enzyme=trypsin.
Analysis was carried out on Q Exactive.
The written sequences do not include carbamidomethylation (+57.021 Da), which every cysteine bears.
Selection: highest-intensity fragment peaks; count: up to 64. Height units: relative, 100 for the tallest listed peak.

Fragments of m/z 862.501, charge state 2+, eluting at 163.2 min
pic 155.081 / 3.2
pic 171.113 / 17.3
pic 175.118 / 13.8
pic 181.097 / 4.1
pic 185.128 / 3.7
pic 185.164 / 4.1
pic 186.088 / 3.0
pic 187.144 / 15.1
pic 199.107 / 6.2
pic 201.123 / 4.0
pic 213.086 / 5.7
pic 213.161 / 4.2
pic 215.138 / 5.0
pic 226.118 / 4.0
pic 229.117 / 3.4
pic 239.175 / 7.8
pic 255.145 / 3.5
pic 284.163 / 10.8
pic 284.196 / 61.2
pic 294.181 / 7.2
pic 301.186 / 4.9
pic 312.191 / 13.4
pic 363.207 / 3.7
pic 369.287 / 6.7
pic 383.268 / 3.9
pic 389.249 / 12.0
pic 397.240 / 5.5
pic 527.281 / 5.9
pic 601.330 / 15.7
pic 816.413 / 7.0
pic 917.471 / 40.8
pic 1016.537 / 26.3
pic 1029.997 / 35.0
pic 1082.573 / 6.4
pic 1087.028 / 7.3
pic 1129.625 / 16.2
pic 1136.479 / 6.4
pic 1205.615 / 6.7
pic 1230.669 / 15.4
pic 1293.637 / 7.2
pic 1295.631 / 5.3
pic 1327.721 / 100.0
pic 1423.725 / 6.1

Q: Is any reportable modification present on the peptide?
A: None.

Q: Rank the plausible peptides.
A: IGLLPTLVTTNPDITR (prob. 0.99)

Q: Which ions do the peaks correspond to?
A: 175.118 [y1] | 389.249 [y3] | 601.330 [y5] | 816.413 [y7] | 917.471 [y8] | 1016.537 [y9] | 1129.625 [y10] | 1230.669 [y11] | 1327.721 [y12] | 171.113 [b2] | 284.196 [b3] | 181.097 [int PT-18] | 185.164 [int LV-28] | 187.144 [int TL-28] | 199.107 [int PT] | 201.123 [int VT] | 213.086 [int PD] | 213.161 [int LV] | 215.138 [int TL] | 229.117 [int DI] | 294.181 [int LPT-18] | 312.191 [int LPT]

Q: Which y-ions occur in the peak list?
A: y1, y3, y5, y7, y8, y9, y10, y11 and y12.

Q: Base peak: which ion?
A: The annotation at m/z 1327.721 is y12, which stands for the last 12 residues (PTLVTTNPDITR), charge 1+.

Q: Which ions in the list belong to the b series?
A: b2 and b3.